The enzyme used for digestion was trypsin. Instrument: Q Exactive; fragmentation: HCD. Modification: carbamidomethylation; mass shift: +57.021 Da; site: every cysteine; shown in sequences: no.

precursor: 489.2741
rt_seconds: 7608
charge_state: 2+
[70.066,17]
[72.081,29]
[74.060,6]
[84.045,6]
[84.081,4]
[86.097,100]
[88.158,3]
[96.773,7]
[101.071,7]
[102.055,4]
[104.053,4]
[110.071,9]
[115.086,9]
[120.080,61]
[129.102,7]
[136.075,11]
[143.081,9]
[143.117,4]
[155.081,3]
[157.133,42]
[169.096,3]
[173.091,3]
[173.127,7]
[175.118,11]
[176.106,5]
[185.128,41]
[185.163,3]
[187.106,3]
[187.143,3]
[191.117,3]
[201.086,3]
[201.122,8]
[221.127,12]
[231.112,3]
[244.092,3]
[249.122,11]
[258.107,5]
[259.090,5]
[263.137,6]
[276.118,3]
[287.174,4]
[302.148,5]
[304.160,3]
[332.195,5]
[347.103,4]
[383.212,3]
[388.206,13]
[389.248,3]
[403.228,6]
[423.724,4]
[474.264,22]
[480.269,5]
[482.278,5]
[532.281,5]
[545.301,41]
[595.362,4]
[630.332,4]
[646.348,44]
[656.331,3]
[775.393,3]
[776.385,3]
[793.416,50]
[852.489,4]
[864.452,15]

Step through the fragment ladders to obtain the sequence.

The precursor ion at m/z 489.2741 carries charge 2+, so its neutral mass is 976.534 Da.

Starting from water plus a proton (19.018), the y series reads from the C-terminus:
y2 304.160: +285.142 = tentatively E + R, or V + W, order unknown
y3 403.228: +99.068 = V
y4 474.264: +71.036 = A
y5 545.301: +71.037 = A
y6 646.348: +101.047 = T
y7 793.416: +147.068 = F
y8 864.452: +71.036 = A
Remainder from the last y ion to MH+: 113.09 = L/I

b series, read from the N-terminus, starting from a proton (1.007):
b2 185.128: +184.121 = tentatively A + L/I, order unknown
b3 332.195: +147.067 = F

Sequence with mass gaps: LAFTAAV<gap 285.142>. Read L as L or I.

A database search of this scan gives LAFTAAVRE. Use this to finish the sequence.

285.142: RE, 285.144 by calculation
The whole peptide comes to 976.534 Da, against 976.534 measured.

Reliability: 0.99
Fragment annotation: 72.081 is immonium V | 74.060 is immonium T | 84.045 is immonium E-H2O | 86.097 is immonium L/I | 102.055 is immonium E | 115.086 is int AA-CO | 120.080 is immonium F | 143.081 is int AA | 155.081 is int TA-H2O | 157.133 is a2 | 173.091 is int TA | 185.128 is b2 | 221.127 is int FT-CO | 231.112 is int FT-H2O | 249.122 is int FT | 304.160 is y2 | 332.195 is b3 | 388.206 is y7-H2O^2 | 403.228 is y3 | 423.724 is y8-H2O^2 | 474.264 is y4 | 480.269 is parent-H2O^2 | 545.301 is y5 | 646.348 is y6 | 776.385 is y7-NH3 | 793.416 is y7 | 864.452 is y8